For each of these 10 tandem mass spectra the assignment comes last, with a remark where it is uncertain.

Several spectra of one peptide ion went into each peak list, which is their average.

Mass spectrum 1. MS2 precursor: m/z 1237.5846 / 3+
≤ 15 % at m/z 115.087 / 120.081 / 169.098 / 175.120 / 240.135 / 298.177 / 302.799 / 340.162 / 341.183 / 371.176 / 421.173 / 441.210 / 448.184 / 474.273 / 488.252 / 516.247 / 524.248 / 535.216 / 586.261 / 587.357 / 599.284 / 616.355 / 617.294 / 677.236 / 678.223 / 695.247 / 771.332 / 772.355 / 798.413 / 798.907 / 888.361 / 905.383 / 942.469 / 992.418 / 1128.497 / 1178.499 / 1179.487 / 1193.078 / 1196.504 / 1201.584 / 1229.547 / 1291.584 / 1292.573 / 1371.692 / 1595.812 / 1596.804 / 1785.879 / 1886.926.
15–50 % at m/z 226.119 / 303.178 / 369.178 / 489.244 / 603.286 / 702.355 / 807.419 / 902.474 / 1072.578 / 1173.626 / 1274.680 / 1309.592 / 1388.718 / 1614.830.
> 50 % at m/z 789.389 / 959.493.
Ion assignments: 175.120 -> y1 +R; 303.178 -> y2 +Q; 489.244 -> y4 +GE; 603.286 -> y5 +N; 702.355 -> y6 +V; 789.389 -> y7 +S; 902.474 -> y8 +L; 959.493 -> y9 +G; 1072.578 -> y10 +L; 1173.626 -> y11 +T; 1274.680 -> y12 +T; 1388.718 -> y13 +N; 807.419 -> y15 2+ +PQ; 1785.879 -> y17 +GD; 1886.926 -> y18 +T; 1201.584 -> y23 2+; 448.184 -> b4; 535.216 -> b5 +S; 695.247 -> b6 +C[Carbamidomethyl]; 905.383 -> b8 +PL; 992.418 -> b9 +S; 1196.504 -> b11 +GF; 1309.592 -> b12 +I; 586.261 -> y5-NH3; 772.355 -> y7-NH3; 942.469 -> y9-NH3; 1371.692 -> y13-NH3; 1595.812 -> y15-H2O; 1596.804 -> y15-NH3; 798.413 -> y15-H2O 2+; 798.907 -> y15-NH3 2+; 1193.078 -> y23-NH3 2+; 677.236 -> b6-H2O; 678.223 -> b6-NH3; 888.361 -> b8-NH3; 1178.499 -> b11-H2O; 1179.487 -> b11-NH3; 1291.584 -> b12-H2O; 1292.573 -> b12-NH3; 169.098 -> int PA; 226.119 -> int PQ; 240.135 -> int PAA; 298.177 -> int PLS; 340.162 -> int PQN; 369.178 -> int PAAE; 371.176 -> int C[Carbamidomethyl]PL; 421.173 -> int FTGD; 441.210 -> int PQNT; 516.247 -> int PAAEF; 617.294 -> int PAAEFT; 120.081 -> immonium F
First choice: AFDNSC[Carbamidomethyl]PLSGFIPAAEFTGDPQNTTLGLSVNGEQR
Assignment confidence: high

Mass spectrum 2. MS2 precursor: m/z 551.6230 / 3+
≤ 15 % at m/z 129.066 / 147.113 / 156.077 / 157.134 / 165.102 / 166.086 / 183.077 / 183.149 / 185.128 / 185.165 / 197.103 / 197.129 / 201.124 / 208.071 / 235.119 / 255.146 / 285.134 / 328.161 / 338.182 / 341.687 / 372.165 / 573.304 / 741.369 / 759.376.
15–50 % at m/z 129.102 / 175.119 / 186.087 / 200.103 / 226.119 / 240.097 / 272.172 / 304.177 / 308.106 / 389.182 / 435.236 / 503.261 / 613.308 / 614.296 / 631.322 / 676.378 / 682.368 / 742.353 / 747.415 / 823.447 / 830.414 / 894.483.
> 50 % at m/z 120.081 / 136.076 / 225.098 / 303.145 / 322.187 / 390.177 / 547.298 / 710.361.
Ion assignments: 166.086 -> y1 +F; 303.145 -> y2 +H; 390.177 -> y3 +S; 503.261 -> y4 +I; 631.322 -> y5 +Q; 759.376 -> y6 +Q; 830.414 -> y7 +A; 185.128 -> b2 +AI; 322.187 -> b3 +H; 547.298 -> b5 +PQ; 710.361 -> b6 +Y; 823.447 -> b7 +L; 894.483 -> b8 +A; 285.134 -> y2-H2O; 372.165 -> y3-H2O; 613.308 -> y5-H2O; 614.296 -> y5-NH3; 741.369 -> y6-H2O; 742.353 -> y6-NH3; 304.177 -> b3-H2O; 157.134 -> a2; 682.368 -> a6; 197.103 -> int SH-CO; 200.103 -> int AQ; 201.124 -> int IS; 225.098 -> int SH; 226.119 -> int PQ; 235.119 -> int HP; 328.161 -> int AQQ; 338.182 -> int ISH; 389.182 -> int PQY; 573.304 -> int PQYLA; 120.081 -> immonium F; 136.076 -> immonium Y
First choice: AIHPQYLAQQISHF
Assignment confidence: high

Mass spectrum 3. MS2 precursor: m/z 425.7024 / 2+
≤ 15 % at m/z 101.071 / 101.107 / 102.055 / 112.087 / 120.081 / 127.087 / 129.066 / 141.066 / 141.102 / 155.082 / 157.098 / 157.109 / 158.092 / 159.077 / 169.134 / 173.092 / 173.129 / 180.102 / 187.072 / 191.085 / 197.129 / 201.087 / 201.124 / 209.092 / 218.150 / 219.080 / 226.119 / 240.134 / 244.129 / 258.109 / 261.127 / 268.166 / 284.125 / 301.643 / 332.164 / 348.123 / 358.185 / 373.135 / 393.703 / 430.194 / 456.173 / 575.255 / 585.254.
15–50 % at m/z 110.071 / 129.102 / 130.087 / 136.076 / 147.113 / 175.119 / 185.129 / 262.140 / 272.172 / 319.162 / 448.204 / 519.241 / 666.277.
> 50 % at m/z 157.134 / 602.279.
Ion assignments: 147.113 -> y1 +K; 262.140 -> y2 +D; 319.162 -> y3 +G; 448.204 -> y4 +E; 519.241 -> y5 +A; 666.277 -> y6 +M[Oxidation]; 185.129 -> b2 +AL; 332.164 -> b3 +M[Oxidation]; 129.102 -> y1-H2O; 130.087 -> y1-NH3; 244.129 -> y2-H2O; 430.194 -> y4-H2O; 602.279 -> y6-CH4SO; 268.166 -> b3-CH4SO; 157.134 -> a2; 393.703 -> precursor-CH4SO 2+; 159.077 -> int EG-CO; 173.092 -> int AE-CO; 187.072 -> int EG; 191.085 -> int M[Oxidation]A-CO; 201.087 -> int AE; 219.080 -> int M[Oxidation]A; 258.109 -> int AEG; 261.127 -> int LM[Oxidation]; 348.123 -> int M[Oxidation]AE; 373.135 -> int AEGD; 101.107 -> immonium K; 102.055 -> immonium E
First choice: ALM[Oxidation]AEGDK
Assignment confidence: high

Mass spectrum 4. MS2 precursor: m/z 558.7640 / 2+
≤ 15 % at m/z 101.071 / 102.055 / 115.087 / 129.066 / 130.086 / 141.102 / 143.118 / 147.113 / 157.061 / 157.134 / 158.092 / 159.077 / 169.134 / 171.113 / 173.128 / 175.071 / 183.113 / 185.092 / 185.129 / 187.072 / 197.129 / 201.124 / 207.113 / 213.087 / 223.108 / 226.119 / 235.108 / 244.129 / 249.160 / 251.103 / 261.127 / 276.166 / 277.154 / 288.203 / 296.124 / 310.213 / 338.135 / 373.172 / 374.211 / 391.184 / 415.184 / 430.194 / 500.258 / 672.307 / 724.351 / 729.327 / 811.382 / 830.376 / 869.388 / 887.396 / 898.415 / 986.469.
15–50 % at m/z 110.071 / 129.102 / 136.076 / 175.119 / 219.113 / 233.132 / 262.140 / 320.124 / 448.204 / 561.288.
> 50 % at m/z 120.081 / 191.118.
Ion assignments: 147.113 -> y1 +K; 262.140 -> y2 +D; 391.184 -> y3 +E; 448.204 -> y4 +G; 561.288 -> y5 +L; 724.351 -> y6 +Y; 811.382 -> y7 +S; 898.415 -> y8 +S; 219.113 -> b2 +AF; 129.102 -> y1-H2O; 130.086 -> y1-NH3; 244.129 -> y2-H2O; 373.172 -> y3-H2O; 430.194 -> y4-H2O; 191.118 -> a2; 143.118 -> int LG-CO; 157.061 -> int SS-H2O; 159.077 -> int GE-CO; 171.113 -> int LG; 175.071 -> int SS; 187.072 -> int GE; 207.113 -> int FS-CO; 223.108 -> int SY-CO; 235.108 -> int FS; 249.160 -> int YL-CO; 251.103 -> int SY; 277.154 -> int YL; 320.124 -> int SSY-H2O; 338.135 -> int SSY; 415.184 -> int LGED; 102.055 -> immonium E; 120.081 -> immonium F; 136.076 -> immonium Y
First choice: AFSSYLGEDK
Assignment confidence: high

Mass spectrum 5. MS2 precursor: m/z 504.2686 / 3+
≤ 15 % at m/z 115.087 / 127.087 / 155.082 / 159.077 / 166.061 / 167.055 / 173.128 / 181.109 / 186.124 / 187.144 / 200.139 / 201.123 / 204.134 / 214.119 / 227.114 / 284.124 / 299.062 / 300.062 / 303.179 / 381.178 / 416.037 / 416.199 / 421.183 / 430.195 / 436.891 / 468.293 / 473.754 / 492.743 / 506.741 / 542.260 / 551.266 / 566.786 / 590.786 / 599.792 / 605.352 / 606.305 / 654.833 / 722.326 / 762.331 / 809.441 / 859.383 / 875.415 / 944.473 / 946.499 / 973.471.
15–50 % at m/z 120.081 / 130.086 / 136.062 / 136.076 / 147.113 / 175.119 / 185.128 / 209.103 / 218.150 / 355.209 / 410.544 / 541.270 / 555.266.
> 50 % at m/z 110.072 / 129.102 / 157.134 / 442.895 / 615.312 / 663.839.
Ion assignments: 147.113 -> y1 +K; 218.150 -> y2 +A; 355.209 -> y3 +H; 468.293 -> y4 +I; 605.352 -> y5 +H; 303.179 -> y5 2+; 809.441 -> y7 +GF; 946.499 -> y8 +H; 473.754 -> y8 2+; 566.786 -> y10 2+ +GE; 615.312 -> y11 2+ +P; 410.544 -> y11 3+; 663.839 -> y12 2+ +P; 442.895 -> y12 3+; 185.128 -> b2 +AL; 129.102 -> y1-H2O; 130.086 -> y1-NH3; 200.139 -> y2-H2O; 201.123 -> y2-NH3; 606.305 -> y11-H2O 2+; 654.833 -> y12-H2O 2+; 157.134 -> a2; 127.087 -> int PG-CO; 155.082 -> int PG; 181.109 -> int HA-CO; 209.103 -> int HA; 284.124 -> int PGE; 381.178 -> int PPGE; 421.183 -> int PGEH; 110.072 -> immonium H; 120.081 -> immonium F
First choice: ALPPGEHGFHIHAK
Assignment confidence: high

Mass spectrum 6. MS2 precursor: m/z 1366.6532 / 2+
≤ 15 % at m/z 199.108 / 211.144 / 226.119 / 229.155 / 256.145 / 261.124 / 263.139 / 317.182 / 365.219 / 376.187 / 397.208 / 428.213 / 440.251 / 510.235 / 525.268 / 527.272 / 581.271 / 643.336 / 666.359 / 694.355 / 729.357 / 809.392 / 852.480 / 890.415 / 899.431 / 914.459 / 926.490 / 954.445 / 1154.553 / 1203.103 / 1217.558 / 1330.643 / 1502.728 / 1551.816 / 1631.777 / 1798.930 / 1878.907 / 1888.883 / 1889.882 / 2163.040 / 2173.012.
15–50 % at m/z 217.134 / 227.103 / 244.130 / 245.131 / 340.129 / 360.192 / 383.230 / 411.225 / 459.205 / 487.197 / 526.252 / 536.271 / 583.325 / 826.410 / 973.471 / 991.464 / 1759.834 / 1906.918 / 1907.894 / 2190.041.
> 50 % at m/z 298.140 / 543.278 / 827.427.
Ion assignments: 317.182 -> y3 +ALN; 543.278 -> y5 +PE; 729.357 -> y6 +W; 826.410 -> y7 +P; 973.471 -> y8 +F; 890.415 -> b7; 991.464 -> b8 +T; 1217.558 -> b10 +PE; 1330.643 -> b11 +L; 1502.728 -> b13 +TA; 1631.777 -> b14 +E; 1759.834 -> b15 +Q; 2190.041 -> b18 +FPW; 428.213 -> y4-H2O; 525.268 -> y5-H2O; 526.252 -> y5-NH3; 1888.883 -> b16-H2O; 1889.882 -> b16-NH3; 2173.012 -> b18-NH3; 298.140 -> int PEA; 411.225 -> int PEAL; 510.235 -> int PWPE; 581.271 -> int PWPEA; 694.355 -> int PWPEAL
First choice: ALQNYYHTPELTAEQFPWPEALN
Assignment confidence: high

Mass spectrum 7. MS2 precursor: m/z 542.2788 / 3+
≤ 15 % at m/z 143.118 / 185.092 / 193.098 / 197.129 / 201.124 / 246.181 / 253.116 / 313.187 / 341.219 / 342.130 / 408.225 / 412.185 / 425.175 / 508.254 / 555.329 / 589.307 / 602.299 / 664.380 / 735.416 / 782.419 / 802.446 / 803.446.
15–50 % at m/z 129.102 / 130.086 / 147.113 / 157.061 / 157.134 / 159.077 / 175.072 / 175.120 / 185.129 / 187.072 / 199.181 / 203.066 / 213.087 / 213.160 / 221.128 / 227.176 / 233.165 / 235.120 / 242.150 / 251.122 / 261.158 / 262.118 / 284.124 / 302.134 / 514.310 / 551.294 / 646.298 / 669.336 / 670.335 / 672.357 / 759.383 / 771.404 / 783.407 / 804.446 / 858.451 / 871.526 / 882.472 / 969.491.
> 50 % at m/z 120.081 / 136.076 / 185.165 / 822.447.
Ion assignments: 147.113 -> y1 +K; 246.181 -> y2 +V; 771.404 -> y6; 242.150 -> b3 +AGL; 341.219 -> b4 +V; 129.102 -> y1-H2O; 130.086 -> y1-NH3; 284.124 -> int APD; 342.130 -> int PDE; 120.081 -> immonium F; 136.076 -> immonium Y
First choice: AGLVAPDETTFNYVK
Assignment confidence: fairly high

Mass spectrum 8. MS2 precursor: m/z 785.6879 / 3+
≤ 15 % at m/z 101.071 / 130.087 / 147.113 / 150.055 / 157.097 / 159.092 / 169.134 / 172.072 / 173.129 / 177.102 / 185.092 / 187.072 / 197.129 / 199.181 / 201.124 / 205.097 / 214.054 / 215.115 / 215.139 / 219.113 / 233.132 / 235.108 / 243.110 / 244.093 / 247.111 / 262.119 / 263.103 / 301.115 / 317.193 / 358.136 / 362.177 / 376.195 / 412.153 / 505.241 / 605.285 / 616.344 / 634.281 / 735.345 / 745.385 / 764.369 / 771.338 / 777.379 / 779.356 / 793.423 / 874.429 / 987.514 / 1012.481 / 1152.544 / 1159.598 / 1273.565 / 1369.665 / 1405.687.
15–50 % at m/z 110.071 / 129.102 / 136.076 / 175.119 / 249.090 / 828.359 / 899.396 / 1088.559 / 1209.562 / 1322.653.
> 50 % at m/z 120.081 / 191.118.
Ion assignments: 175.119 -> y1 +R; 376.195 -> y4 +SGG; 505.241 -> y5 +E; 634.281 -> y6 +E; 771.338 -> y7 +H; 828.359 -> y8 +G; 899.396 -> y9 +A; 1012.481 -> y10 +L; 1273.565 -> y13 +GGM[Oxidation]; 219.113 -> b2 +AF; 215.115 -> y2-NH3; 1152.544 -> y12-CH4SO; 1209.562 -> y13-CH4SO; 1322.653 -> y14-CH4SO; 191.118 -> a2; 172.072 -> int GGG; 177.102 -> int FG-CO; 187.072 -> int AD; 205.097 -> int FG; 235.108 -> int DF-CO; 243.110 -> int GGGA; 244.093 -> int GAD; 247.111 -> int VM[Oxidation]; 262.119 -> int FGG; 263.103 -> int DF; 301.115 -> int GGAD; 362.177 -> int DFV; 110.071 -> immonium H; 120.081 -> immonium F
First choice: AFGGGADFVM[Oxidation]LGGM[Oxidation]LAGHEESGGR
Assignment confidence: fairly high

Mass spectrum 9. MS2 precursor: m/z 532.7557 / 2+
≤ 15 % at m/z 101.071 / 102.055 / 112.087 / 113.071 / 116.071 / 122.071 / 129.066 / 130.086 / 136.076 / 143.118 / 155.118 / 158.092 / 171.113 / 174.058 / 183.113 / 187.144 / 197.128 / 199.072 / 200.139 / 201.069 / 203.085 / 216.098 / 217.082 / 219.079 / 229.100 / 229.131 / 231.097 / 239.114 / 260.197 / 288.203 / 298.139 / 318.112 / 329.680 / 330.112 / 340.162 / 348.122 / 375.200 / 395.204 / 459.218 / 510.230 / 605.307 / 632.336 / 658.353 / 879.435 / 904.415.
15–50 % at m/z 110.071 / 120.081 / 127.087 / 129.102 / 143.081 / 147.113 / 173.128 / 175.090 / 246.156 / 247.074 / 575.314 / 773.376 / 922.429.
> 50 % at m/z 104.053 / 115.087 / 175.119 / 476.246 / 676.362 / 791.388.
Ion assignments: 175.119 -> y1 +R; 246.156 -> y2 +A; 375.200 -> y3 +E; 476.246 -> y4 +T; 575.314 -> y5 +V; 676.362 -> y6 +T; 791.388 -> y7 +D; 922.429 -> y8 +M; 143.081 -> b2 +AA; 158.092 -> y1-NH3; 229.131 -> y2-NH3; 459.218 -> y4-NH3; 658.353 -> y6-H2O; 329.680 -> y6-H2O 2+; 773.376 -> y7-H2O; 904.415 -> y8-H2O; 115.087 -> a2; 175.090 -> int AM-CO; 199.072 -> int DT-H2O; 203.085 -> int AM; 217.082 -> int DT; 219.079 -> int MD-CO; 231.097 -> int TE; 247.074 -> int MD; 318.112 -> int AMD; 330.112 -> int MDT-H2O; 348.122 -> int MDT; 102.055 -> immonium E; 104.053 -> immonium M; 112.087 -> immonium R-NH3
First choice: AAMDTVTEAR
Assignment confidence: high

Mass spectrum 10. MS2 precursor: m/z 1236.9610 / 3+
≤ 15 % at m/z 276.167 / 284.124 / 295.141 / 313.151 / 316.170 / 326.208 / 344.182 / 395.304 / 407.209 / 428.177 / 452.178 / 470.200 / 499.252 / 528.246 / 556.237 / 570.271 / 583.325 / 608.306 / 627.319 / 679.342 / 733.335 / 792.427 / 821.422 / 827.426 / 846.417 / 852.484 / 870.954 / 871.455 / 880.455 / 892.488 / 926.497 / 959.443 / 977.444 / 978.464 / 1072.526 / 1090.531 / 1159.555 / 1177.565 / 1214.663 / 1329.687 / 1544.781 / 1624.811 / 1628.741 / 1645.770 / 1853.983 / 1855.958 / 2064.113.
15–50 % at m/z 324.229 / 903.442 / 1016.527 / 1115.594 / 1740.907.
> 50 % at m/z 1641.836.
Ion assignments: 276.167 -> y2 +TR; 407.209 -> y3 +M; 570.271 -> y4 +Y; 733.335 -> y5 +Y; 846.417 -> y6 +L; 903.442 -> y7 +G; 1016.527 -> y8 +L; 1115.594 -> y9 +V; 1214.663 -> y10 +V; 1329.687 -> y11 +D; 1544.781 -> y13 +SQ; 1641.836 -> y14 +P; 821.422 -> y14 2+; 1740.907 -> y15 +V; 870.954 -> y15 2+; 1853.983 -> y16 +I; 2064.113 -> y18 +PI; 316.170 -> b3 +ALM; 977.444 -> b9; 1090.531 -> b10 +L; 1177.565 -> b11 +S; 1645.770 -> b16; 1624.811 -> y14-NH3; 959.443 -> b9-H2O; 1072.526 -> b10-H2O; 1159.555 -> b11-H2O; 1628.741 -> b16-NH3; 284.124 -> int GEP; 295.141 -> int PSQ-H2O; 313.151 -> int PSQ; 324.229 -> int PII; 428.177 -> int PSQD; 871.455 -> y15 2+ M+1; 978.464 -> b9 M+1
First choice: ALMMSTNN[Deamidated]ILSPANGEPIIVPSQDVVLGLYYMTR
Assignment confidence: low
Other contenders: ALMMSTN[Deamidated]NILSPANGEPIIVPSQDVVLGLYYMTR (low)

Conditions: Organism of origin: Escherichia coli. Acquired with HCD fragmentation.